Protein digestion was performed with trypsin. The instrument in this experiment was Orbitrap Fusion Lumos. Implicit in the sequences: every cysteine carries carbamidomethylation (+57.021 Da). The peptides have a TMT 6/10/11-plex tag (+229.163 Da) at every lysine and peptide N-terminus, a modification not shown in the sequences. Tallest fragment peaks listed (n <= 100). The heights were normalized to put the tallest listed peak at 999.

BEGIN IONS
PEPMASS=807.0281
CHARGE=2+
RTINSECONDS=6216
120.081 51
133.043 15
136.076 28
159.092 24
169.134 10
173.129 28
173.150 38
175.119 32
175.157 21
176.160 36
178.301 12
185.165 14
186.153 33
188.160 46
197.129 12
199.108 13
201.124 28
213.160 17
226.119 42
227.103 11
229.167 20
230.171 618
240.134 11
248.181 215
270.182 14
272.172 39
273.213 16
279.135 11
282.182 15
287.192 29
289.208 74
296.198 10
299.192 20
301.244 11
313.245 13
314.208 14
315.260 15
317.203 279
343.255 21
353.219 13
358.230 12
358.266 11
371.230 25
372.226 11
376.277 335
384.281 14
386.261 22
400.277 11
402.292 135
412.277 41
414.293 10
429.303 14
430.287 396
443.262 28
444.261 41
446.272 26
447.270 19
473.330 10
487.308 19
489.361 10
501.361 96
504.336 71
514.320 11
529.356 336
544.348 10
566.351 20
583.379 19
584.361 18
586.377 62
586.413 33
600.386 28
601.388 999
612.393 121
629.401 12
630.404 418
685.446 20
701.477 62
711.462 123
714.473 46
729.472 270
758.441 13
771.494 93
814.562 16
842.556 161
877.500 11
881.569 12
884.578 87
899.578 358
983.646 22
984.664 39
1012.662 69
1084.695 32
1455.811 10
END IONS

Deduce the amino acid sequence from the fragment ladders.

At charge 2+, a precursor m/z of 807.0281 gives a neutral mass of 1612.042 Da.

y series, read from the C-terminus, beginning at water plus a proton (19.018):
y1 376.277: +357.259 = K(+229.16)
y2 504.336: +128.059 = Q
y3 601.388: +97.052 = P
y4 714.473: +113.085 = L/I
y5 771.494: +57.021 = G
y6 884.578: +113.084 = L/I
y7 983.646: +99.068 = V
y8 1084.695: +101.049 = T
The gap from the last y ion to the whole peptide (MH+) is 528.35, which corresponds to unidentified residues

The b series is read from the N-terminus and starts from a proton (1.007):
b1 317.203: +316.196 = S with the terminal +229.16
b2 430.287: +113.084 = L/I
b3 529.356: +99.069 = V
b4 630.404: +101.048 = T
b5 729.472: +99.068 = V
b6 842.556: +113.084 = L/I
b7 899.578: +57.022 = G
b8 1012.662: +113.084 = L/I
Spacing between the final b ion and MH+ minus water: 582.38 = unidentified residues

Peptide match SLVTVLGIPQK; calc. mass 1612.033 Da. Telling L from I takes more than these masses.

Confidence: very high, 99%
Fragment assignments:
ion	m/z
int(VT-CO)	173.129
int(LV-CO)	185.165
int(VT)	201.124
int(LV)	213.160
int(PQ)	226.119
tag ion	230.171
int(VLG)	270.182
a1+	289.208
int(LVT-H2O)	296.198
int(LVT)	314.208
b1+	317.203
y1-H2O+	358.266
int(TVLG)	371.230
y1+	376.277
a2+	402.292
b2-H2O+	412.277
b2+	430.287
y2-NH3+	487.308
a3+	501.361
y2+	504.336
b3+	529.356
y9-H2O++	583.379
y3-NH3+	584.361
y3+	601.388
b4-H2O+	612.393
b4+	630.404
a5+	701.477
b5-H2O+	711.462
y4+	714.473
b5+	729.472
y5+	771.494
a6+	814.562
b6+	842.556
b7-H2O+	881.569
y6+	884.578
b7+	899.578
y7+	983.646
a8+	984.664
b8+	1012.662
y8+	1084.695